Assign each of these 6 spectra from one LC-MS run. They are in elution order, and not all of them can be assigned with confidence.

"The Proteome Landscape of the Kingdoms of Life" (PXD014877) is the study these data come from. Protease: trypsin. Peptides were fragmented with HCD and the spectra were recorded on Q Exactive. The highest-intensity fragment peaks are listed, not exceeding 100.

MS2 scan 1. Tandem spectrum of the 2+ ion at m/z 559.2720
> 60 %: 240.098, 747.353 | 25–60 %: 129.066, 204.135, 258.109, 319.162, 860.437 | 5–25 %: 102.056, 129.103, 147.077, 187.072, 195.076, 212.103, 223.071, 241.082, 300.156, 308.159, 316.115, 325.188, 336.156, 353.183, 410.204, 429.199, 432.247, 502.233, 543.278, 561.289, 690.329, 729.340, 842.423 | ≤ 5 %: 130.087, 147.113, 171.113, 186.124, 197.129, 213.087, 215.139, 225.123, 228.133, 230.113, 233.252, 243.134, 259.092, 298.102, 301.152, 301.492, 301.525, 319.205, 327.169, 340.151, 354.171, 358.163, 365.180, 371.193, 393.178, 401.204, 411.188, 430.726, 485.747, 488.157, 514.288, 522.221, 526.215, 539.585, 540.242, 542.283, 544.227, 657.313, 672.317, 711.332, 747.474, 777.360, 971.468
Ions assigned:
102.06,a1
129.10,y1-H2O
130.09,y1-NH3
147.11,y1
171.11,int(LG)
186.12,y2-H2O
187.07,int(GE)
204.14,y2
215.14,int(EI-CO)
225.12,int(EI-H2O)
230.11,a2
240.10,b2-H2O
241.08,b2-NH3
243.13,int(EI)
258.11,b2
259.09,int(EE)
298.10,int(GEE-H2O)
300.16,int(LGE)
301.15,y3-H2O
316.12,int(GEE)
319.16,y3
340.15,int(EID-H2O)
353.18,b3-H2O
354.17,b3-NH3
358.16,int(EID)
371.19,b3
410.20,b4-H2O
411.19,b4-NH3
429.20,int(LGEE)
430.73,y8(2+)
432.25,y4
485.75,y9-H2O(2+)
543.28,y5-H2O
561.29,y5
672.32,y6-H2O
690.33,y6
729.34,y7-H2O
747.35,y7
842.42,y8-H2O
860.44,y8
971.47,y9-NH3
Proposed peptide: EQLGEEIDGK (99%)

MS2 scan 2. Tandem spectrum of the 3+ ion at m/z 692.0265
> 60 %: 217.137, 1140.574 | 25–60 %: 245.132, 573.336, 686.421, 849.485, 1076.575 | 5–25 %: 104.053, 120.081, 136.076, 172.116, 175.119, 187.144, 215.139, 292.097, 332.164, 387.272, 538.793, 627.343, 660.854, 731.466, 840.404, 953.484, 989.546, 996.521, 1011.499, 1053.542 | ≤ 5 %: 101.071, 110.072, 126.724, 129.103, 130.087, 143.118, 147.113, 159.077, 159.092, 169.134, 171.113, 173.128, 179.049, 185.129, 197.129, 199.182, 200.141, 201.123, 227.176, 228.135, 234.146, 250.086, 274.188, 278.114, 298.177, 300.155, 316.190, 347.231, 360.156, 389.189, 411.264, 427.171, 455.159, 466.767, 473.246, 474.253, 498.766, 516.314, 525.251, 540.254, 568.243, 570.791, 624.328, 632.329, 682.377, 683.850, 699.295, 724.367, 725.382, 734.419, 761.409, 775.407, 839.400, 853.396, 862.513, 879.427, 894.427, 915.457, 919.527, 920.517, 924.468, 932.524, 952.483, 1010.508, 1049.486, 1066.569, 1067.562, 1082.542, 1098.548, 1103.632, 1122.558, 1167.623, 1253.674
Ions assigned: -
Proposed peptide: unassigned

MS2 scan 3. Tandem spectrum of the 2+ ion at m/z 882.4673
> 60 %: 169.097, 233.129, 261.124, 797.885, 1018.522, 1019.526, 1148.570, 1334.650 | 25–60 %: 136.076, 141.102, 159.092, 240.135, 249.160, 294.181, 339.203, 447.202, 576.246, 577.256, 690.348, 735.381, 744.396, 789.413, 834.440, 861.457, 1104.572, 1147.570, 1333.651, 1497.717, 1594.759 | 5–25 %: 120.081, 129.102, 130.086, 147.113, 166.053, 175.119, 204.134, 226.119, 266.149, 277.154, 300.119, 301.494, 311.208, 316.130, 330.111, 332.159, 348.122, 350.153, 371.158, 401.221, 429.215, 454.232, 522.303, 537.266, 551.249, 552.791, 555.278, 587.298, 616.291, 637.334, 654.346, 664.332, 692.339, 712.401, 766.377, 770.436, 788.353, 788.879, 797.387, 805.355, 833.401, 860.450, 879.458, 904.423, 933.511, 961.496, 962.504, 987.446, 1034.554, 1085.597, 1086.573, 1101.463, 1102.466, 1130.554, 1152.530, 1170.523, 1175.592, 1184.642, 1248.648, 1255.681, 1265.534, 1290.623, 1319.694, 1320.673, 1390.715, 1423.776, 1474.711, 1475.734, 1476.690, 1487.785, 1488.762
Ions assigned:
129.10,y1-H2O
130.09,y1-NH3
136.08,immonium Y
147.11,y1
204.13,y2
249.16,a2
277.15,b2
551.25,y5
664.33,y6
735.38,y7
744.40,y15(2+)
770.44,y8-CH4SO
834.44,y8
933.51,y9
1034.55,y10
1248.65,y12
1255.68,y13-CH4SO
1319.69,y13
1390.72,y14
1423.78,y15-CH4SO
1487.79,y15
Proposed peptide: LYPAAVDTVVAIM[+15.9949]AEGK (99%)

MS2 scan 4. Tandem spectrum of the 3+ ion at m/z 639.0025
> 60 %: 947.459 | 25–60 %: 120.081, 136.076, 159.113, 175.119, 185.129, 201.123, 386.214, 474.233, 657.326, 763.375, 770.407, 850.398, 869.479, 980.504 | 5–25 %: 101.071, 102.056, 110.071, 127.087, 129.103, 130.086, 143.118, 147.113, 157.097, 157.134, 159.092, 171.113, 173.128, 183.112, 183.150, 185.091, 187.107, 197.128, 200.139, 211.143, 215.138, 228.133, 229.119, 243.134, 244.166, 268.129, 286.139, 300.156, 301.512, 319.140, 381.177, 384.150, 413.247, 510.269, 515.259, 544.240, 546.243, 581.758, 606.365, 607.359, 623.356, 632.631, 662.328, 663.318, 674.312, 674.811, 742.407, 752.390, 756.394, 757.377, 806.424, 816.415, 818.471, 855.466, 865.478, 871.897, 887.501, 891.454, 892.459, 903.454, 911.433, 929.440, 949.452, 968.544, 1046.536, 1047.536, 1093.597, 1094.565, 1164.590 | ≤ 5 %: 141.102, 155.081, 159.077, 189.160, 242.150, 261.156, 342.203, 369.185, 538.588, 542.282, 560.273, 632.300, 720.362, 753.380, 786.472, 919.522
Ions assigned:
102.06,immonium E
120.08,immonium F
127.09,int(PG-CO)
136.08,immonium Y
155.08,int(PG)
157.10,int(PS-CO)
175.12,y1
183.15,a2
185.09,int(PS)
197.13,int(VP)
211.14,b2
268.13,int(PST-H2O)
286.14,int(PST)
369.19,y3-NH3
381.18,int(PPGE)
386.21,y3
474.23,y8(2+)
515.26,y4
544.24,int(PPGEY)
560.27,int(PGEYI)
657.33,b6
662.33,y5
752.39,b7-H2O
763.38,y6
770.41,b7
850.40,y7
869.48,b8
892.46,y16-H2O(2+)
929.44,y8-H2O
947.46,y8
968.54,b9
1046.54,y9
1047.54,y9 isotope
Proposed peptide: LPPGEYIVVPSTFEPNR (99%)
Probably mixed in: LALDIEIATYR, charge 2, m/z 639.36; its peaks: b2 185.13, y4 510.27, y5 623.36, y7 865.48, y8 980.50, y9 1093.60

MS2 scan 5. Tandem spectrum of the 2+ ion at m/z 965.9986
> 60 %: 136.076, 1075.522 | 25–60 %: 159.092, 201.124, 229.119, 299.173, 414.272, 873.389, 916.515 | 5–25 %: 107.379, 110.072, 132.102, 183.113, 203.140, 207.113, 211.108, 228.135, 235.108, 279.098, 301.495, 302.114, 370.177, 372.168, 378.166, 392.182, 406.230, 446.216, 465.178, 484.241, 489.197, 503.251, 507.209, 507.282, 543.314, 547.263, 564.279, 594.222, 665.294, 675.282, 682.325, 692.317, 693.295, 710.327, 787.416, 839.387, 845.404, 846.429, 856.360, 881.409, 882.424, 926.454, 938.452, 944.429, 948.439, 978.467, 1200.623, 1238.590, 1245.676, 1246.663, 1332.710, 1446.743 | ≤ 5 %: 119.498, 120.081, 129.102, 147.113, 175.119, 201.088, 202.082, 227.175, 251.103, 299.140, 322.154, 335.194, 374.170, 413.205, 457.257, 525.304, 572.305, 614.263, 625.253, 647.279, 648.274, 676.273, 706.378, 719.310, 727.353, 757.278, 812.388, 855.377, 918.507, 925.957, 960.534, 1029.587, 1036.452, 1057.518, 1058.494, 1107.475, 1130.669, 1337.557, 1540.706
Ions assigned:
129.10,y1-H2O
136.08,immonium Y
147.11,y1
159.09,immonium W
211.11,b2-NH3
228.14,b2
299.17,b3
372.17,int(NAW)
414.27,y4
503.25,int(PIYE)
525.30,y5-H2O
543.31,y5
706.38,y6
916.52,y8
1245.68,y11
1332.71,y12
1446.74,y13
Proposed peptide: INAWNSDTLPIYEPGLK (99%)

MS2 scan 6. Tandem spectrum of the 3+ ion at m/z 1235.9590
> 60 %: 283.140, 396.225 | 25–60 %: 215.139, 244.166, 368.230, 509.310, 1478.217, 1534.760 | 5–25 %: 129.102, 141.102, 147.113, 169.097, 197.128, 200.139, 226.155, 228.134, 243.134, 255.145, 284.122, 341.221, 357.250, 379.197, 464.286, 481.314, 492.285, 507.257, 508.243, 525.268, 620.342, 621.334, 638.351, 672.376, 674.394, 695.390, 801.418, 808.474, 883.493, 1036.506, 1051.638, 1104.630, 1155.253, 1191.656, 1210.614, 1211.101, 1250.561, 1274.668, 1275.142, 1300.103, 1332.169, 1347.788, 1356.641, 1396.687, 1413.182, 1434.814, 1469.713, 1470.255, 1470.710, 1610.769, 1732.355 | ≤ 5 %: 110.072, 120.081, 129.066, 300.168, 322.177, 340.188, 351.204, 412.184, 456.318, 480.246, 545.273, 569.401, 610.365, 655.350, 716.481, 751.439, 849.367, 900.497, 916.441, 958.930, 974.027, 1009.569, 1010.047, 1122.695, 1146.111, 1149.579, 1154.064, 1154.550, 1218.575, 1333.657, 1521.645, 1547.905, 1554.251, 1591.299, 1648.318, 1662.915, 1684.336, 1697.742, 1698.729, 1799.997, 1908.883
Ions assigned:
110.07,immonium H
120.08,immonium F
129.10,y1-H2O
147.11,y1
215.14,a2
226.16,y2-H2O
243.13,b2
244.17,y2
283.14,int(PAN)
322.18,b3-H2O
340.19,b3
341.22,int(NII)
357.25,y3
396.23,int(IPAN)
456.32,y4
507.26,b5-H2O
508.24,b5-NH3
509.31,int(PANII)
525.27,b5
569.40,y5
620.34,b6-H2O
621.33,b6-NH3
638.35,b6
672.38,int(PANIIY)
674.39,y12(2+)
695.39,int(PTHFLV)
716.48,y6
751.44,b7
900.50,y16(2+)
974.03,y17(2+)
1051.64,y9
1146.11,y20(2+)
1155.25,y30(3+)
1274.67,y22(2+)
1332.17,y23(2+)
1347.79,y12
1396.69,y24(2+)
1434.81,y13
1469.71,y25-NH3(2+)
1478.22,y25(2+)
1534.76,y26(2+)
1547.91,y14
1591.30,y27(2+)
1648.32,y28(2+)
1662.92,y15
1732.36,y30(2+)
1800.00,y16
Proposed peptide: EIPANIIYEDEQC[+57.0215]LAFHDISPQAPTHFLVIPK (99%)